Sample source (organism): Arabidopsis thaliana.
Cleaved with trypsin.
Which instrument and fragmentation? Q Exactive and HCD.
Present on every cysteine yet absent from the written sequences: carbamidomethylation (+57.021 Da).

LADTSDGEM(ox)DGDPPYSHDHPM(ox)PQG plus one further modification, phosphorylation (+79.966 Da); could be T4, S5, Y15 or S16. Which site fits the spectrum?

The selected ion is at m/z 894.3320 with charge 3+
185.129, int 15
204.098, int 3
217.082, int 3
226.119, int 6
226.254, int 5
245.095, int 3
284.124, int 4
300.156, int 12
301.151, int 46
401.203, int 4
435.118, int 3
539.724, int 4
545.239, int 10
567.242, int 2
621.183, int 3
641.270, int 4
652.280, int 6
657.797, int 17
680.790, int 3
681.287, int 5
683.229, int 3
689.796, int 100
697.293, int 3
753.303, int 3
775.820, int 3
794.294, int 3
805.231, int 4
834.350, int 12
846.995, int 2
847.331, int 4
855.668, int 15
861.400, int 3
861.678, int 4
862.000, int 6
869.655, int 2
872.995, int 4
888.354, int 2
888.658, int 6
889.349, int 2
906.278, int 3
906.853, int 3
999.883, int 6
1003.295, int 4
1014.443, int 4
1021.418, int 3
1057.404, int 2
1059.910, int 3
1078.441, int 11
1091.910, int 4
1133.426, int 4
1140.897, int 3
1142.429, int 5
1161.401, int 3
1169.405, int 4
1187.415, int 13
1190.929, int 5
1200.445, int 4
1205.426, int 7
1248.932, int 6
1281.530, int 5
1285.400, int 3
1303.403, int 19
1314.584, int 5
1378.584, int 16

The observation of b4 at 401.203 and y20^2 at 1140.897 is consistent with S5 and inconsistent with T4. Ion(s) y12^2 at 689.796, b12 at 1303.403 and y12 at 1378.584: match for S5, no match for Y15. Localization to S5 is in line with y12^2 at 689.796, b12 at 1303.403 and y12 at 1378.584; localization to S16 is not. Site = S5; peptide = LADTS(ph)DGEM(ox)DGDPPYSHDHPM(ox)PQG.

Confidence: near certain
Explained peaks: y12^2 = 689.796; y3 = 301.151; b12 = 1303.403; y12-CH4SO^2 = 657.797; y12 = 1378.584; b2 = 185.129; b3 = 300.156; y5 = 545.239; b12-H3PO4 = 1205.426; int PQ = 226.119; precursor-NH3^3 = 888.658; y22^2 = 1248.932; y18^2 = 999.883; y12-NH3^2 = 681.287; y12-CH4SO = 1314.584; b21^2 = 1190.929; y21-H3PO4^2 = 1142.429; y11 = 1281.530; y3-NH3 = 284.124; y11^2 = 641.270; precursor-H3PO4^3 = 861.678; y20-H3PO4^2 = 1091.910; b4 = 401.203; precursor-CH4SO^3 = 872.995; y9 = 1021.418; y14^2 = 775.820; int M(ox)DGD = 435.118; y16^2 = 906.853; b12-H2O = 1285.400; int DT = 217.082; int PM(ox) = 245.095; y12-H2O^2 = 680.790; y2 = 204.098; b6 = 683.229; y20^2 = 1140.897; int PPYSHD = 697.293; y19^2 = 1057.404